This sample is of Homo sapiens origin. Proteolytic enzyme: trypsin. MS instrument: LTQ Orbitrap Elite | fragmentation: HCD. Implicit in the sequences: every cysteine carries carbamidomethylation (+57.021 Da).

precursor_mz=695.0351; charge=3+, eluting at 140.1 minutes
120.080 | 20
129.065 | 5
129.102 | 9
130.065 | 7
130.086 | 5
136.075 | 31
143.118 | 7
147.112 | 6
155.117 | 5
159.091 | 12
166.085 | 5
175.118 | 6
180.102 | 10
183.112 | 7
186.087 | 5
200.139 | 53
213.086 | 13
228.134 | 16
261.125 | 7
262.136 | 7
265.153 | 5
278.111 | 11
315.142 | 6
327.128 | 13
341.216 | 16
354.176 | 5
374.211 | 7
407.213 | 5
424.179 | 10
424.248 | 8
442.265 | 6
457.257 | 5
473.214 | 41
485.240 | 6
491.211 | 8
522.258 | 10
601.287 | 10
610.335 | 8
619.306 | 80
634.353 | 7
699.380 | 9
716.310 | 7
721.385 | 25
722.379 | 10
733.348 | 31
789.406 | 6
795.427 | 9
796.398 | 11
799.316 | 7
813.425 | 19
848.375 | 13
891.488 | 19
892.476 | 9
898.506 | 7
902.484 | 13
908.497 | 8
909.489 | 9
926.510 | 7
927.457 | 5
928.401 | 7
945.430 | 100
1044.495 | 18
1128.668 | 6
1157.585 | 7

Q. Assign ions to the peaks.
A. 129.102: y1-H2O+ | 130.086: y1-NH3+ | 136.075: Y immonium | 147.112: y1+ | 159.091: W immonium | 186.087: QG internal | 200.139: a2+ | 213.086: PD internal | 228.134: b2+ | 262.136: y2+ | 315.142: WQ internal | 327.128: PDN internal | 341.216: b3+ | 424.179: PDNP internal | 424.248: b4-H2O+ | 442.265: b4+ | 473.214: y8++ | 522.258: y4+ | 601.287: y5-H2O+ | 610.335: b5-H2O+ | 619.306: y5+ | 733.348: y6+ | 796.398: b7-NH3+ | 813.425: b7+ | 848.375: y7+ | 898.506: a8+ | 908.497: b8-H2O+ | 909.489: b8-NH3+ | 926.510: b8+ | 928.401: y8-NH3+ | 945.430: y8+ | 1044.495: y9+ | 1157.585: y10+

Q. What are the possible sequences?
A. NLLTWQGLIVPDNPPYDK (almost certain, 99%)

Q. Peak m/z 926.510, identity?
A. You are looking at b8+ at m/z 926.510, which corresponds to the first 8 residues (NLLTWQGL), charge 1+.

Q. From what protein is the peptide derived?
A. Ubiquitin-conjugating enzyme E2 L3 (UBE2L3, P68036), residues 31 to 48.

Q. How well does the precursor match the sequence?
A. Using the theoretical m/z of 695.0335, one obtains an error of +2.3 ppm.

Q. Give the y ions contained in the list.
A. y1, y2, y4, y5, y6, y7, y8, y9 and y10.